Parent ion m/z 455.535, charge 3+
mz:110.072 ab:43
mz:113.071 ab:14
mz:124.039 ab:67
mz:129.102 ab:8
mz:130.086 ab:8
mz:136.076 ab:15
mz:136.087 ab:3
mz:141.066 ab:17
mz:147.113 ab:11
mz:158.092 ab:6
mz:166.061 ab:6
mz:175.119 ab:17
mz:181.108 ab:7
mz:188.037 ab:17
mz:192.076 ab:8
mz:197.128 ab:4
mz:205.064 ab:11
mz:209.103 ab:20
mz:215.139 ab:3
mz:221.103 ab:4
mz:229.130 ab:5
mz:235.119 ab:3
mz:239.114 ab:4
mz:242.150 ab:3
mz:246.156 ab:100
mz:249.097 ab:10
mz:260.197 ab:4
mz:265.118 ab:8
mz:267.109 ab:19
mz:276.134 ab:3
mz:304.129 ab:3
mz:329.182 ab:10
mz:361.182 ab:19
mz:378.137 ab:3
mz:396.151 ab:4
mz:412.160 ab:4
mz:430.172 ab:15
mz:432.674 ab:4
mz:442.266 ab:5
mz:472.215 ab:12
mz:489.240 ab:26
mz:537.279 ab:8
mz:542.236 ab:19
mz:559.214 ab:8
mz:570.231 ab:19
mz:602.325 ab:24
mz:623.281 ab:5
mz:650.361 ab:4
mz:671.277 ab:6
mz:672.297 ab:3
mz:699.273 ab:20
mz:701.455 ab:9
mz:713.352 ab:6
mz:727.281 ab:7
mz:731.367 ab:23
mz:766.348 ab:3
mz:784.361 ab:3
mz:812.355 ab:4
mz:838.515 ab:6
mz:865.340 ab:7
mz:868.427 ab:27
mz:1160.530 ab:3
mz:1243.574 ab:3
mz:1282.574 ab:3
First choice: GM(ox)YEHELQDAR [99%]
Monoisotopic mass: 1363.5827 Da; Share of listed intensity explained: 62%; Bond coverage: 8 of 10; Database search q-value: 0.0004; Residues the ladder does not order: G1-M2, Y3-E4
Marked peaks: {"110.072": "immonium H", "136.076": "immonium Y", "141.066": "b2-CH4SO", "158.092": "y1-NH3", "175.119": "y1", "205.064": "b2", "229.130": "y2-NH3", "239.114": "int. EH-CO", "242.150": "int. LQ", "246.156": "y2", "249.097": "int. EH-H2O", "267.109": "int. EH", "304.129": "b3-CH4SO", "361.182": "y3", "378.137": "int. EHE-H2O", "396.151": "int. EHE", "412.160": "int. YEH-H2O", "430.172": "int. YEH", "472.215": "y4-NH3", "489.240": "y4", "559.214": "int. YEHE", "570.231": "b5-CH4SO", "602.325": "y5", "699.273": "b6-CH4SO", "713.352": "y6-H2O", "731.367": "y6", "812.355": "b7-CH4SO", "868.427": "y7", "1160.530": "y9", "1243.574": "y10-CH4SO"}

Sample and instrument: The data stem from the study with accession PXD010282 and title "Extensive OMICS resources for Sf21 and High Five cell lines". Organisms in this study: Spodoptera frugiperda and Trichoplusia ni. Sample conditions: strain: Sf21; material: cells; extract: tryptic peptides, high pH reversed-phase prefractionated; method: MaxQuant Andromeda peak list, HCD FTMS. The sample was digested using trypsin. The peak lists were processed by MaxQuant, which moves fragments of known charge to their 1+ m/z.